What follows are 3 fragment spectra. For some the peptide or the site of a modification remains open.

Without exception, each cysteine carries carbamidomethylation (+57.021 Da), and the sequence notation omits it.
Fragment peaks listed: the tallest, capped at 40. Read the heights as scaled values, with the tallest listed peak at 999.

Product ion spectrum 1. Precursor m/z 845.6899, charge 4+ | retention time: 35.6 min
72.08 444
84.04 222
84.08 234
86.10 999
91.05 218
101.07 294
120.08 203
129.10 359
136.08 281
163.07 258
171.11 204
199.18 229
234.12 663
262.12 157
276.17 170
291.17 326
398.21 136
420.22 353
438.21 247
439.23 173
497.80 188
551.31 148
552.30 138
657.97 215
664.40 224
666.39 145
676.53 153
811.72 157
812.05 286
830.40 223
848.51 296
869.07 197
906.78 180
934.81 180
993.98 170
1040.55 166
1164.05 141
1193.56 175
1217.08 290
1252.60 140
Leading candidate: NFGSYVTHETKHFIYFYLGQVAILLFKSG [very likely]
Modified residues: none | Theoretical neutral mass: 3378.7441 Da | Species: Equus caballus
What each peak is:
72.08 444 imm(V)
84.04 222 imm(E-H2O)
84.08 234 imm(K-NH3)
86.10 999 imm(L/I)
91.05 218 ?
101.07 294 imm(Q)
120.08 203 imm(F)
129.10 359 ?
136.08 281 imm(Y)
163.07 258 y2
171.11 204 internal LG
199.18 229 ?
234.12 663 a2
262.12 157 b2
276.17 170 y5^2
291.17 326 y3
398.21 136 internal HFI
420.22 353 y4-H2O
438.21 247 ?
439.23 173 ?
497.80 188 ?
551.31 148 y5
552.30 138 ?
657.97 215 b16^3
664.40 224 y6
666.39 145 ?
676.53 153 ?
811.72 157 b20^3
812.05 286 b20^3 M+1
830.40 223 ?
848.51 296 y8
869.07 197 ?
906.78 180 ?
934.81 180 ?
993.98 170 ?
1040.55 166 ?
1164.05 141 ?
1193.56 175 ?
1217.08 290 b20^2
1252.60 140 ?

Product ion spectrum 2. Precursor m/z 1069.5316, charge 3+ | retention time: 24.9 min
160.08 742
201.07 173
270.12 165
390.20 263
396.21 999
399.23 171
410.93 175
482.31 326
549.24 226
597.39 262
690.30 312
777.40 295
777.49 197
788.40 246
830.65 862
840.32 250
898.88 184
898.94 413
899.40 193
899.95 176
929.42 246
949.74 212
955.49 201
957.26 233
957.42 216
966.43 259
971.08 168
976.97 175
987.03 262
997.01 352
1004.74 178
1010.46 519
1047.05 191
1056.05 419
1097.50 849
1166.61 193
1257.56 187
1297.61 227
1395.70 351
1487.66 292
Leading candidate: MKETAEAFLGHPVTNAVITVPAYFNDSQR [toss-up]
What each peak is:
160.08 742 ?
201.07 173 ?
270.12 165 ?
390.20 263 y3
396.21 999 ?
399.23 171 ?
410.93 175 ?
482.31 326 ?
549.24 226 y9^2
597.39 262 ?
690.30 312 b6
777.40 295 ?
777.49 197 ?
788.40 246 ?
830.65 862 ?
840.32 250 ?
898.88 184 ?
898.94 413 b17^2
899.40 193 ?
899.95 176 ?
929.42 246 y7
949.74 212 ?
955.49 201 b18^2
957.26 233 ?
957.42 216 ?
966.43 259 ?
971.08 168 ?
976.97 175 ?
987.03 262 ?
997.01 352 b19-H2O^2
1004.74 178 ?
1010.46 519 ?
1047.05 191 b20-NH3^2
1056.05 419 y19-H2O^2
1097.50 849 y9
1166.61 193 ?
1257.56 187 ?
1297.61 227 y11
1395.70 351 ?
1487.66 292 ?

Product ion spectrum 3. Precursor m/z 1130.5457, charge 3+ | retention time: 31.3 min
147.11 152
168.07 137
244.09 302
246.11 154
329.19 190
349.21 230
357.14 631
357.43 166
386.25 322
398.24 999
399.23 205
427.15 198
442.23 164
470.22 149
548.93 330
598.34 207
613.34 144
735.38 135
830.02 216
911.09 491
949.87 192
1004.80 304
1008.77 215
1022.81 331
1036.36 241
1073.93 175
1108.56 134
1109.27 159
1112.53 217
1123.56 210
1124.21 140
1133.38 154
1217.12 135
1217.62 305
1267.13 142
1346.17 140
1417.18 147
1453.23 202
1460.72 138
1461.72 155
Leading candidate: (+42.01)-ADQLTEEQIAEFKEAFSLFDKDGDGTITTK [toss-up]
What each peak is:
147.11 152 y1
168.07 137 ?
244.09 302 ?
246.11 154 ?
329.19 190 ?
349.21 230 y3
357.14 631 b3
357.43 166 ?
386.25 322 ?
398.24 999 ?
399.23 205 ?
427.15 198 ?
442.23 164 a4
470.22 149 b4
548.93 330 ?
598.34 207 ?
613.34 144 ?
735.38 135 y7
830.02 216 ?
911.09 491 ?
949.87 192 ?
1004.80 304 ?
1008.77 215 ?
1022.81 331 ?
1036.36 241 ?
1073.93 175 ?
1108.56 134 ?
1109.27 159 ?
1112.53 217 ?
1123.56 210 ?
1124.21 140 ?
1133.38 154 ?
1217.12 135 y22^2
1217.62 305 y22^2 M+1
1267.13 142 ?
1346.17 140 ?
1417.18 147 ?
1453.23 202 ?
1460.72 138 y26^2
1461.72 155 ?

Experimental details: Sampled organism(s): Equus caballus. Cleaved with trypsin. Fragmentation method: CID.